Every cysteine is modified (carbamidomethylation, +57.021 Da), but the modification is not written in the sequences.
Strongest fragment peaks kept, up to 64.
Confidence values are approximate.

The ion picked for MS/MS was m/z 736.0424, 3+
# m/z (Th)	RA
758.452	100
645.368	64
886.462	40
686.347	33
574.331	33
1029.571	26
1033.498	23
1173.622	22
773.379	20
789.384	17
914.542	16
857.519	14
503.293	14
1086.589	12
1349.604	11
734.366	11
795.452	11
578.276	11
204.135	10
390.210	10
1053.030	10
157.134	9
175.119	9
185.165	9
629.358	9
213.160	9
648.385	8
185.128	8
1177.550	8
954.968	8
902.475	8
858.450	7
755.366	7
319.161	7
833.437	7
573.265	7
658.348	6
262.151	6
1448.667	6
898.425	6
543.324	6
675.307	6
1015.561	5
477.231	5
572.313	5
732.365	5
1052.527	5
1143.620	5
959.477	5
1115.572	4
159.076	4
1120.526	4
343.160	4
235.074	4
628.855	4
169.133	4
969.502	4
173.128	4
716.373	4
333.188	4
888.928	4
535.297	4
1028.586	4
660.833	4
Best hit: SAEREISLM[Oxidation]SGN[Deamidated]GVLAALQSR [99%]
Formula: C90H156N28O34S
Precursor error: -0.3 ppm
Intensity explained: 73%
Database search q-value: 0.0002
From protein: D-alanine--D-alanine ligase (ddl, Q0K6M6)
Species: Cupriavidus necator
What each peak is: 157.13 = LA-28 internal, 159.08 = b2, 175.12 = y1, 185.13 = LA internal, 185.17 = VL-28 internal, 213.16 = VL internal, 235.07 = M[Oxidation]S internal, 262.15 = y2, 390.21 = y3, 503.29 = y4, 573.27 = b5, 574.33 = y5, 645.37 = y6, 658.35 = a6, 660.83 = y13(2+), 675.31 = b13(2+), 686.35 = b6, 755.37 = b7-18, 758.45 = y7, 773.38 = b7, 857.52 = y8, 886.46 = b8, 914.54 = y9, 969.50 = b9-64, 1029.57 = y10, 1033.50 = b9, 1086.59 = y11, 1120.53 = b10, 1173.62 = y12, 1177.55 = b11, 1349.60 = b13, 1448.67 = b14

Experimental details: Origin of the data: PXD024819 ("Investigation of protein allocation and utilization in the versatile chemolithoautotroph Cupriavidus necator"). The sample derives from Cupriavidus necator H16. Recorded for this sample: strain: H16 (DSM 428); genome: GCA_000009285.2; material: whole cells; setting: chemostat steady state; medium: minimal medium, ammonium limitation (fructose carbon source); dilution rate: 0.20 per hour. Digestion enzyme: trypsin. Acquisition: HCD on Q Exactive HF.